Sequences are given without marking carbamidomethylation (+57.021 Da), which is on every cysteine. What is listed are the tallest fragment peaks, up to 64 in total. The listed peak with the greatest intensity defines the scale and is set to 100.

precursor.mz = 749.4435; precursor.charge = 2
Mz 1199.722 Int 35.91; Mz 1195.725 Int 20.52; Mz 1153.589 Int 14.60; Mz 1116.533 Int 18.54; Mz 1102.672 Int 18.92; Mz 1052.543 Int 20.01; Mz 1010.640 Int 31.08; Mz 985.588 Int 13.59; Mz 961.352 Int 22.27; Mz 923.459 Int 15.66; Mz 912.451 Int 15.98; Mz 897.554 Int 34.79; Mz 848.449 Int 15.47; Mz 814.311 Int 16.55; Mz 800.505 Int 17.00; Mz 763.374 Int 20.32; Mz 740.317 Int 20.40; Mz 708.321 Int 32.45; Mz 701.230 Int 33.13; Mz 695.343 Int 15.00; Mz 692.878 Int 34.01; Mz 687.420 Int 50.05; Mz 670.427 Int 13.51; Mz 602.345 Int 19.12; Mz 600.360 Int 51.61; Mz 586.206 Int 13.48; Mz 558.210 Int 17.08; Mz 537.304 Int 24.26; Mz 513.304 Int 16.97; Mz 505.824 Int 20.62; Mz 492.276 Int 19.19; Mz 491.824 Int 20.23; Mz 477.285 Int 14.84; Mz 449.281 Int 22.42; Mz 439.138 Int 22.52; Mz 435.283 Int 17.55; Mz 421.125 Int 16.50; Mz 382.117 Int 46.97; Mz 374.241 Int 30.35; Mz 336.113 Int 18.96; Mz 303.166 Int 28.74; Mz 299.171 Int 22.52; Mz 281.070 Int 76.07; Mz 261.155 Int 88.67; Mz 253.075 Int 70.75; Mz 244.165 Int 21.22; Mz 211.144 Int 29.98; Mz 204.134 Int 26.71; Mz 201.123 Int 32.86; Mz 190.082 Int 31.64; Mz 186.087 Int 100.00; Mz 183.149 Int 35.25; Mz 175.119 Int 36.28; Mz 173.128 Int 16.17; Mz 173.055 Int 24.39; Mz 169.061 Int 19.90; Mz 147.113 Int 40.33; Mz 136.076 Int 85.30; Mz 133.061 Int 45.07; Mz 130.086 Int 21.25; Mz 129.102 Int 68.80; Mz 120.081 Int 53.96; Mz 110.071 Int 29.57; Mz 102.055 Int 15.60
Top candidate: GQLPPGPKPLPILGN
Certainty: 99%
Close rivals: none
Elemental formula: C70H116N18O18
Theoretical neutral mass: 1496.8715 Da
Mass error: +0.6 ppm
Share of listed intensity explained: 23%
Backbone bonds with an ion: 7 of 14
Source protein: Cytochrome P450 2F2 (Cyp2f2, P33267)
Organism: Mus musculus
Neutral mass: 1496.872 Da
Order not fixed by the main ion series: G1-Q2, P5-L10, P11-I12
Peak identities: 133.061 [y1] | 169.061 [b2-NH3] | 173.055 [y2-NH3] | 186.087 [b2] | 190.082 [y2] | 299.171 [b3] | 303.166 [y3] | 477.285 [internal-PPGPK] | 513.304 [y5] | 600.360 [y12^2] | 985.588 [b10] | 1102.672 [y11] | 1195.725 [b12] | 1199.722 [y12]

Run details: Species of origin: Mus musculus. Recorded for this sample: genotype: wild type; material: lung; extract: integral membrane fraction (carbonate-extracted); time: adult. Enzymatic digestion was performed using trypsin.